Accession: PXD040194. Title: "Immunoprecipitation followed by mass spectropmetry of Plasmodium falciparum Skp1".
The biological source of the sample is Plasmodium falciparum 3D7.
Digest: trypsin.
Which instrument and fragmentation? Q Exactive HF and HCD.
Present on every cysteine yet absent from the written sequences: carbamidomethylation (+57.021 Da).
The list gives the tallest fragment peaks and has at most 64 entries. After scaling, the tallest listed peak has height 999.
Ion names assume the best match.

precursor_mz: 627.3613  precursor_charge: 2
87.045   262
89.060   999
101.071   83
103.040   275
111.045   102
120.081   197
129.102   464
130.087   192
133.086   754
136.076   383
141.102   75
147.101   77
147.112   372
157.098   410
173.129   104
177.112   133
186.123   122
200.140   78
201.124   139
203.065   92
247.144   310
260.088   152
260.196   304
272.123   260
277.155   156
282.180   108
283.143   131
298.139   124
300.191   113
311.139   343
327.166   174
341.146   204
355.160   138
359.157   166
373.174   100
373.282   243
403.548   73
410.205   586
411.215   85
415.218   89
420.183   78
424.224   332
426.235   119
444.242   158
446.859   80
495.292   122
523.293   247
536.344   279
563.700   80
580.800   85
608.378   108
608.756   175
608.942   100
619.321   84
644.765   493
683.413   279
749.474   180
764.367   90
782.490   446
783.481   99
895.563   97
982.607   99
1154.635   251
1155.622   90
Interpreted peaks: 147.112 (y1+ +K), 260.196 (y2+ +I), 373.282 (y3+ +L), 536.344 (y4+ +Y), 683.413 (y5+ +F), 782.490 (y6+ +V), 895.563 (y7+ +I), 982.607 (y8+ +S), 1154.635 (y10+ +GD), 157.098 (b2+ +VG), 272.123 (b3+ +D), 359.157 (b4+ +S), 130.087 (y1-NH3+), 341.146 (b4-H2O+), 129.102 (a2+), 260.088 (GDS internal), 282.180 (SIV-H2O internal), 300.191 (SIV internal), 373.174 (GDSI internal), 410.205 (VFY internal), 415.218 (DSIV internal), 424.224 (FYL internal), 523.293 (IVFY internal), 120.081 (immonium F), 136.076 (immonium Y)
Possible sequences:
1. VGDSIVFYLIK	99%
Molecular formula: C61H96N12O16; Precursor error: +1.1 ppm; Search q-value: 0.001; Organism: Plasmodium falciparum; Observed mass: 1252.708 Da